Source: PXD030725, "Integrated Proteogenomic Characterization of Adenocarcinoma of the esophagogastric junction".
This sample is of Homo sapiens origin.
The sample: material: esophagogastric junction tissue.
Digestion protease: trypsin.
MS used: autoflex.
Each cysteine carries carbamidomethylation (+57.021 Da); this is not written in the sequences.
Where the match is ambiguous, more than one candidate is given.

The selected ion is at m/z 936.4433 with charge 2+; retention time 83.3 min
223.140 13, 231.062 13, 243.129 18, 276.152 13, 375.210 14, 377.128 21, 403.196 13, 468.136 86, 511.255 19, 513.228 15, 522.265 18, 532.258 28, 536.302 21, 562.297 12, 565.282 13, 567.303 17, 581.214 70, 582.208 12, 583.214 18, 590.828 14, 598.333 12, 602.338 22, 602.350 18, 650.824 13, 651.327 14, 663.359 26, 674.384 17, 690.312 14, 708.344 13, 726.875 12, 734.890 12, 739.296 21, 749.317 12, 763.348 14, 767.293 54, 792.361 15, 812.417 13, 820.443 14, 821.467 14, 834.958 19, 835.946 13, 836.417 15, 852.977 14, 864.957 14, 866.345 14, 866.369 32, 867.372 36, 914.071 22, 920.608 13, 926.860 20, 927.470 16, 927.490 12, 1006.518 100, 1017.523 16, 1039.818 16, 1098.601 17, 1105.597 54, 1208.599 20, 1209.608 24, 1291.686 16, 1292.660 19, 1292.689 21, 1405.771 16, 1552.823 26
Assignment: CCFLWVGEFANVIEK
ID confidence: almost certain
Mods: only the fixed ones
Calculated mass: 1870.8746 Da
Precursor error: -1.4 ppm
Intensity explained: 38%
Cleavages seen: 7 of 14
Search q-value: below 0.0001
Species: Homo sapiens
Precursor neutral mass: 1870.872 Da
Termini: one end was not made by the enzyme
Stretches of unproven order: C1-F3, G7-E8, F9-A10, N11-I13, E14-K15
Fragment assignments: 276.152 -> y(2); 468.136 -> b(3); 581.214 -> b(4); 602.350 -> y(5); 767.293 -> b(5); 820.443 -> y(7); 866.369 -> b(6); 867.372 -> b(6) 13C; 1006.518 -> y(9); 1105.597 -> y(10); 1291.686 -> y(11); 1292.689 -> y(11) 13C